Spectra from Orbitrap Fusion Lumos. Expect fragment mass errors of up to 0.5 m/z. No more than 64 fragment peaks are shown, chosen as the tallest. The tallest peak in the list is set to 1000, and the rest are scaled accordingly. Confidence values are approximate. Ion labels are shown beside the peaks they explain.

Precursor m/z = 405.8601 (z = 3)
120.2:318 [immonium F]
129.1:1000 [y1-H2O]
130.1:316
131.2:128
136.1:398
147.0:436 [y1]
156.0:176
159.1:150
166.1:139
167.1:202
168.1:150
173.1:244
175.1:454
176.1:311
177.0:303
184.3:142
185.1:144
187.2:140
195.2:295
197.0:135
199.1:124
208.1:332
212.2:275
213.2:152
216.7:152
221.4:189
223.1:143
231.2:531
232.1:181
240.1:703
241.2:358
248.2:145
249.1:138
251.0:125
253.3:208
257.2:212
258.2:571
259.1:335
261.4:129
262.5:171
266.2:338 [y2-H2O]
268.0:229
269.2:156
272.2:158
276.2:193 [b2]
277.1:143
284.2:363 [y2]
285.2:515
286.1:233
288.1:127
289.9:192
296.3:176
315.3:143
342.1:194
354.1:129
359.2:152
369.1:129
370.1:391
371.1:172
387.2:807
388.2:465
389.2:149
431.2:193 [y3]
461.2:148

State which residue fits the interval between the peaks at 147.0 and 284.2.
The separation is 137.2, consistent with histidine (H) at residue mass 137.1.

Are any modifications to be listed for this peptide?
Yes, record oxidation on M2 and oxidation on M3.

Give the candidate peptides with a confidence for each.
KM(ox)M(ox)TGGFFHK, 0.99

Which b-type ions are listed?
b2.

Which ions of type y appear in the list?
y1, y2 and y3.

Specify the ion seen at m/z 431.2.
What appears at m/z 431.2 is y3, namely the last 3 residues (FHK), charge 1+.